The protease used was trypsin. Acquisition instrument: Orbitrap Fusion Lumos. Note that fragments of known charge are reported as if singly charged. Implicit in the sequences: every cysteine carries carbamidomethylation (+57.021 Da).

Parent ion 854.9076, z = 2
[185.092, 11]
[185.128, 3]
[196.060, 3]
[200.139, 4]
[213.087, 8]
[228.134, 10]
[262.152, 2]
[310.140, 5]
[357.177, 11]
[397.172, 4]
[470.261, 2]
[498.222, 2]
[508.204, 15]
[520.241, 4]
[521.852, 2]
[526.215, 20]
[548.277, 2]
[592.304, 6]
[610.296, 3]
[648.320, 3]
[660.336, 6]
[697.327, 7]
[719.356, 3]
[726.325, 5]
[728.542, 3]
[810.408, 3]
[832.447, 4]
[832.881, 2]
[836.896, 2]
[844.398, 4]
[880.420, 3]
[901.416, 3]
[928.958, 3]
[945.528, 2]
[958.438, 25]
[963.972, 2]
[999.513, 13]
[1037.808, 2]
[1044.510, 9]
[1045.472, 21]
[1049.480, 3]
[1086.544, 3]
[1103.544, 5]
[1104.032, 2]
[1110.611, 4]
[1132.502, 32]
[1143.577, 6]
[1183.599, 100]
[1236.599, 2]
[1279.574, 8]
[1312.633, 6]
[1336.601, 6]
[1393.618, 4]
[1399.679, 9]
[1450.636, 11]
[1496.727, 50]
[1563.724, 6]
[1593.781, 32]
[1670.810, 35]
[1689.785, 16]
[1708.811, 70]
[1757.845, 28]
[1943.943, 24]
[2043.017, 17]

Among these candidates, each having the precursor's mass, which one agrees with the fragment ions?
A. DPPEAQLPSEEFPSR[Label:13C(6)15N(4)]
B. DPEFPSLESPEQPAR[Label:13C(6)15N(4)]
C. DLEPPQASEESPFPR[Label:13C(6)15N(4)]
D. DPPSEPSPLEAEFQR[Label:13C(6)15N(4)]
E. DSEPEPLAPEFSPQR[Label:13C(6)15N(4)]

(D)
Series b and y, matched ions: 7 for A, 4 for B, 3 for C, 15 for D and 2 for E.

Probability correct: 0.99
Labelled peaks: a2 (185.092) | y1 (185.128) | b2 (213.087) | b3 (310.140) | b4 (397.172) | a5 (498.222) | b5-H2O (508.204) | b5 (526.215) | y10 2+ (592.304) | y5 (660.336) | y8 (999.513) | b10 (1049.480) | y9 (1086.544) | y10 (1183.599) | y11 (1312.633) | y12 (1399.679) | y13 (1496.727) | y14 (1593.781) | p (1708.811)